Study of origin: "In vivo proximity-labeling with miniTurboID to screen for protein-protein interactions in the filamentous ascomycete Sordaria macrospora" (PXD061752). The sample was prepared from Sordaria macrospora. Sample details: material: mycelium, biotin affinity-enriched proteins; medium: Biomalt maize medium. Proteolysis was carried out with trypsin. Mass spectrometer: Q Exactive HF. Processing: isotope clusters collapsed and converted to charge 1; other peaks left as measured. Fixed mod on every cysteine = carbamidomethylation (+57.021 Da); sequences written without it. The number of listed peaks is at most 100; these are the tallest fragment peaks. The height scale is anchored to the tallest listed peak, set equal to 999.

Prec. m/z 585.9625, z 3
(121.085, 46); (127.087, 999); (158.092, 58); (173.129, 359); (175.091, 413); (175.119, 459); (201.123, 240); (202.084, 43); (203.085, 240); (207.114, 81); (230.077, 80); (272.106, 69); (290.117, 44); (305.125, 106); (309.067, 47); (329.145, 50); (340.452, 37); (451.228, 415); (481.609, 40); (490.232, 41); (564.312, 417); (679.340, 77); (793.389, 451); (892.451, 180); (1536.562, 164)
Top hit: AMSILNSFVNDIFER (0.99)
Mods: none
Error: -0.3 ppm
Bond coverage: 8 of 14
Observed mass: 1754.866 Da
Stretches of unproven order: A1-M2, I4-F8, F13-E14
Explained peaks: 158.09 y1-NH3+, 173.13 int SI-CO, 175.09 a2+, 175.12 y1+, 201.12 int SI, 203.09 b2+, 230.08 int ND, 272.11 b3-H2O+, 290.12 b3+, 329.15 int VND, 451.23 y3+, 490.23 int NDIF, 564.31 y4+, 679.34 y5+, 793.39 y6+, 892.45 y7+